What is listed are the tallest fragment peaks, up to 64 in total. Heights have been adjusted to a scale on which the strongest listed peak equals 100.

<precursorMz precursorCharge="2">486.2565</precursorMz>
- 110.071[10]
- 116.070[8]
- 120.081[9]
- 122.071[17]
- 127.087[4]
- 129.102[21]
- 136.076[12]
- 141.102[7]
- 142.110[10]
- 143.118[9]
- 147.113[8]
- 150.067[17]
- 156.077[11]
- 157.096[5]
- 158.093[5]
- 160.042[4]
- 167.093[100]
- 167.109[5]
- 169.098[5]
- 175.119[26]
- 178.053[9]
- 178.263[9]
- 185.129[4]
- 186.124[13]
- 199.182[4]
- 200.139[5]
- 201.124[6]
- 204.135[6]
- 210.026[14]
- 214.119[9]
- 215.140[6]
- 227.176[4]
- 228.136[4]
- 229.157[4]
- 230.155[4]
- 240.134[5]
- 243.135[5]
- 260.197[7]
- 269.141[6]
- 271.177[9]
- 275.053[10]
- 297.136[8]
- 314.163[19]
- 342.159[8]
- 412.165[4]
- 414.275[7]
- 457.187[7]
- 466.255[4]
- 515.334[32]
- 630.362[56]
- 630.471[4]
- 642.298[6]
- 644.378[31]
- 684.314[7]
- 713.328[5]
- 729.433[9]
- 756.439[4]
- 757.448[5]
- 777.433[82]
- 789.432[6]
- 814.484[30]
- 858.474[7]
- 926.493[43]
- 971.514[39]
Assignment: H(cam)FDLNLR
Match confidence: possible
Not ruled out: (cam)-HFDLNLR, unlikely
Protein match: WD repeat-containing protein 46 (Wdr46, Q9Z0H1); Neutral mass: 970.498 Da
Matched peaks for the first candidate:
| m/z | ion |
|---|---|
| 175.119 | y1 |
| 515.334 | y4 |
| 630.362 | y5 |
| 777.433 | y6 |
| 342.159 | b2 |
| 457.187 | b3 |
| 684.314 | b5 |
| 158.093 | y1-NH3 |
| 271.177 | y2-NH3 |
| 167.093 | a1 |
| 314.163 | a2 |
| 971.514 | precursor |
| 200.139 | int. LN-CO |
| 228.136 | int. LN |
| 110.071 | immonium H |
| 120.081 | immonium F |

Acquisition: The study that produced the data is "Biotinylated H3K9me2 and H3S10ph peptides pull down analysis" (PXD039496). The sample was prepared from Mus musculus. The enzyme used for digestion was trypsin. MS instrument: Orbitrap Fusion Lumos. The peak lists were processed by MaxQuant, which moves fragments of known charge to their 1+ m/z.